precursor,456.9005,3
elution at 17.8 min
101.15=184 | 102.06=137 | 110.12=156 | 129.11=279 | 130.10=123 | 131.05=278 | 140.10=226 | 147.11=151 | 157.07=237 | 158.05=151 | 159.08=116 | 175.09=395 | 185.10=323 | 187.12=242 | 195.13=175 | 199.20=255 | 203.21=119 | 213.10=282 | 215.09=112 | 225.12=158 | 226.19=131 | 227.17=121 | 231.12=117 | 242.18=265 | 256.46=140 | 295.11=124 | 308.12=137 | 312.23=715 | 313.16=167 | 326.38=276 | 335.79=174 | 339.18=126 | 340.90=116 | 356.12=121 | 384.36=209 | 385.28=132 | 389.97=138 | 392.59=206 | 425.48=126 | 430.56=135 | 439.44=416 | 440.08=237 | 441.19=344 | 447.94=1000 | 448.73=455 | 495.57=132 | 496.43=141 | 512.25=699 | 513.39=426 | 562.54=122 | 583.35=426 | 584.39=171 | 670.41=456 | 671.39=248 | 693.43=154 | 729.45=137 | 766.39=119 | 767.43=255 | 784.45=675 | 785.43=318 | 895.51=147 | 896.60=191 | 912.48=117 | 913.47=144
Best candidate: ETILQNSAAEHR
How sure: 99%
Next best: none
Modifications: none | Elemental formula: C56H93N19O21 | Calculated monoisotopic mass: 1367.6793 Da | Precursor error: +0.2 ppm | Taxon: Toxoplasma gondii | Precursor neutral mass: 1367.680 Da | Stretches of unproven order: E1-T2
Peak annotations:
ion	m/z
y2	312.23
y4	512.25
y7	784.45
y6	670.41
y5	583.35
y1	175.09
y3	441.19
y7 iso1	785.43
b2-H2O	213.10
y7-NH3	767.43
y6 iso1	671.39
y6(2+)	335.79
y5 iso1	584.39
imm(H)	110.12
a2	203.21
b2	231.12
y8	912.48

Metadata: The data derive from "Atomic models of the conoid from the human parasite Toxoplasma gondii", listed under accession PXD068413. Species sampled: Toxoplasma gondii. The peptides result from digestion with trypsin. The instrument in this experiment was Orbitrap Eclipse. MS2 resolution: low (0.5 m/z tolerance).